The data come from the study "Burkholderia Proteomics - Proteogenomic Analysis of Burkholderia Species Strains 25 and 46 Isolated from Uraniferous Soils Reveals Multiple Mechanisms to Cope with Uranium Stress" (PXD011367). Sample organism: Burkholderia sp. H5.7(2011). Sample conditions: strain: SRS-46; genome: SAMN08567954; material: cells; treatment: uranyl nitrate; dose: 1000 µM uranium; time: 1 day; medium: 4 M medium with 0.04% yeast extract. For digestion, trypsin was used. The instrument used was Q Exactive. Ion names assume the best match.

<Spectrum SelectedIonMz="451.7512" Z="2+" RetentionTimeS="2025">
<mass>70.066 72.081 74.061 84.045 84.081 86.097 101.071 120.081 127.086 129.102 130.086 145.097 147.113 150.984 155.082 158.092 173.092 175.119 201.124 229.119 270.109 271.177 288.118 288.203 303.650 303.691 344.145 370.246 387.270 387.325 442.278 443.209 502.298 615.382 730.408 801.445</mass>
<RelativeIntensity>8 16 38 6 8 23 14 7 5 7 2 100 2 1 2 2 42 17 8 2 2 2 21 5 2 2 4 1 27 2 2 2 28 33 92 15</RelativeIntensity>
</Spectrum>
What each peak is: 175.119 [y1 +R], 288.203 [y2 +L], 387.270 [y3 +V], 502.298 [y4 +D], 615.382 [y5 +L], 730.408 [y6 +D], 801.445 [y7 +A], 173.092 [b2 +TA], 288.118 [b3 +D], 158.092 [y1-NH3], 271.177 [y2-NH3], 370.246 [y3-NH3], 155.082 [b2-H2O], 270.109 [b3-H2O], 74.061 [a1], 145.097 [a2], 201.124 [int DL-CO], 229.119 [int DL], 344.145 [int DLD], 443.209 [int DLDV], 72.081 [immonium V], 86.097 [immonium L/I]
Candidate peptides:
1) TADLDVLR, probability 99%
Modifications: none
Monoisotopic mass: 901.4869 Da
Mass error: +1.1 ppm
Explained intensity: 88%
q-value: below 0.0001